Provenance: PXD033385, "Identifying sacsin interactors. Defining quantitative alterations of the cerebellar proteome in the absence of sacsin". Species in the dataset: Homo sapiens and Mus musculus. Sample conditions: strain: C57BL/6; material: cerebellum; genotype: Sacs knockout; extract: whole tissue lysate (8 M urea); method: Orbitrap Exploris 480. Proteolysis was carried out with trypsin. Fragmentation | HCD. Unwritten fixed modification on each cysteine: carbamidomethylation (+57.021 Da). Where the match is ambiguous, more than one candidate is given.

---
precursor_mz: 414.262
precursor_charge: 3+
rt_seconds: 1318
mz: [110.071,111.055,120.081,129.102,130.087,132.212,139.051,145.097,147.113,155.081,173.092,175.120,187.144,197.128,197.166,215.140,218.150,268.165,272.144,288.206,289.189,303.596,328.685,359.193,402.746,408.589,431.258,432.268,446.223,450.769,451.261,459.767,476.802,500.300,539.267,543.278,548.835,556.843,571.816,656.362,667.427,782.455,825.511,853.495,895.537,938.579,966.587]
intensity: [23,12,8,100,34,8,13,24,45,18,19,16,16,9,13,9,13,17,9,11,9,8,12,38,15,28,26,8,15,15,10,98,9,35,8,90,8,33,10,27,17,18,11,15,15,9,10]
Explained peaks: 147.113 -> y1 +K | 218.150 -> y2 +A | 289.189 -> y3 +A | 145.097 -> y3^2 | 450.769 -> y8^2 | 500.300 -> y9^2 +V | 556.843 -> y10^2 +I | 476.802 -> b8^2 | 129.102 -> y1-H2O | 130.087 -> y1-NH3 | 408.589 -> precursor-NH3^3
Proposed peptides: {"KIVNRLEVAAK": 0.99}
Modifications: none; Share of listed intensity explained: 34%; Precursor neutral mass: 1239.764 Da; Order not shown by the fragments: N4-V8